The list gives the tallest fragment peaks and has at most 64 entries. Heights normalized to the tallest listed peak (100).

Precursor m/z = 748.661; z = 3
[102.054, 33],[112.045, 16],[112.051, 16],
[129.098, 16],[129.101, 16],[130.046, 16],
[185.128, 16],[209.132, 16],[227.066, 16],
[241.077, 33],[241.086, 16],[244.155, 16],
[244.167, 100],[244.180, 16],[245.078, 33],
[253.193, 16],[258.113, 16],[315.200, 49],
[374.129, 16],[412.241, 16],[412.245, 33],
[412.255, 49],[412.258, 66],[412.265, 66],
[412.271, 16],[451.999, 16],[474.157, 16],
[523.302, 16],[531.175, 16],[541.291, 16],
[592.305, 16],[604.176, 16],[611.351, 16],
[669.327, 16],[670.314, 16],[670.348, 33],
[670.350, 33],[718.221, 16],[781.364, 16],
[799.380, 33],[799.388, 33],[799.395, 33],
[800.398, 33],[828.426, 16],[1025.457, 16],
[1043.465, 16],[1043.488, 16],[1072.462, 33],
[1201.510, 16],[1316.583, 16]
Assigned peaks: 244.167 y2 +PK, 315.200 y3 +A, 412.255 y4 +P, 541.291 y5 +E, 670.348 y6 +E, 799.380 y7 +E, 1043.465 y9 +DE, 185.128 b2 +AL, 1072.462 b11, 1201.510 b12 +E, 129.101 y1-H2O, 781.364 y7-H2O, 1025.457 y9-H2O, 102.054 immonium E
Assignment: ALLGEDGGDDEEDEEEEPAPK (confidence 90%)
Chemical formula: C91H138N22O44 | Calculated monoisotopic mass: 2242.9237 Da | Protein match: Eukaryotic translation initiation factor 5B (CHLRE_02g078100v5, A0A2K3E0D8) | Precursor neutral mass: 2242.961 Da | Peptide ends: one end was not made by the enzyme | Order not fixed by the main ion series: A1-L2, L3-E11, D13-E14, P20-K21

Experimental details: Organism of origin: Chlamydomonas reinhardtii. Digest: trypsin. The measurements were made on TripleTOF 5600.